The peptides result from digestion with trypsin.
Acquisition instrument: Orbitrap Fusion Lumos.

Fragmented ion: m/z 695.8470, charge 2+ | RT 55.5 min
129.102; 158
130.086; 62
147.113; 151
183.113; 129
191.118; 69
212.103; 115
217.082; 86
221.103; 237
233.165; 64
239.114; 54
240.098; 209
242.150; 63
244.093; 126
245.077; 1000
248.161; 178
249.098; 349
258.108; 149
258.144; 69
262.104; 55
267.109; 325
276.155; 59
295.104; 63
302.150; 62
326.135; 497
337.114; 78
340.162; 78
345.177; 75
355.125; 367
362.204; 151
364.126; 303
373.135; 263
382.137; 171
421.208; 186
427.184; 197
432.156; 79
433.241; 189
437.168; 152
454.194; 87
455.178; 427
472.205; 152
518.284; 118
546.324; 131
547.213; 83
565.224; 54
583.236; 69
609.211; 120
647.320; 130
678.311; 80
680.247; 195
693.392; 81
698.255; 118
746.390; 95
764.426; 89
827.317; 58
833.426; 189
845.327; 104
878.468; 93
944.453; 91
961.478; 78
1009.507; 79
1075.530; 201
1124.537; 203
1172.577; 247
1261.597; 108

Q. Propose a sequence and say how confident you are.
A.
- FAPNQSVELEEK | 99%

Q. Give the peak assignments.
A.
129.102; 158 [y1-18]
130.086; 62 [y1-17]
147.113; 151 [y1]
183.113; 129 [none]
191.118; 69 [a2]
212.103; 115 [none]
217.082; 86 [none]
221.103; 237 [none]
233.165; 64 [none]
239.114; 54 [none]
240.098; 209 [none]
242.150; 63 [none]
244.093; 126 [none]
245.077; 1000 [none]
248.161; 178 [none]
249.098; 349 [none]
258.108; 149 [none]
258.144; 69 [y2-18]
262.104; 55 [none]
267.109; 325 [none]
276.155; 59 [y2]
295.104; 63 [none]
302.150; 62 [none]
326.135; 497 [none]
337.114; 78 [none]
340.162; 78 [none]
345.177; 75 [none]
355.125; 367 [none]
362.204; 151 [none]
364.126; 303 [none]
373.135; 263 [none]
382.137; 171 [none]
421.208; 186 [none]
427.184; 197 [none]
432.156; 79 [none]
433.241; 189 [none]
437.168; 152 [none]
454.194; 87 [none]
455.178; 427 [none]
472.205; 152 [none]
518.284; 118 [y4]
546.324; 131 [none]
547.213; 83 [none]
565.224; 54 [none]
583.236; 69 [none]
609.211; 120 [none]
647.320; 130 [y5]
678.311; 80 [none]
680.247; 195 [none]
693.392; 81 [none]
698.255; 118 [none]
746.390; 95 [y6]
764.426; 89 [none]
827.317; 58 [none]
833.426; 189 [y7]
845.327; 104 [none]
878.468; 93 [none]
944.453; 91 [y8-17]
961.478; 78 [y8]
1009.507; 79 [none]
1075.530; 201 [y9]
1124.537; 203 [none]
1172.577; 247 [y10]
1261.597; 108 [none]
Probably co-isolated: EHNMNAFLANTK/2 at m/z 695.33, with y2 248.161, b2 267.109, y3 362.204, y4 433.241, y5 546.324, y6 693.392, y7 764.426, y8 878.468, y9 1009.507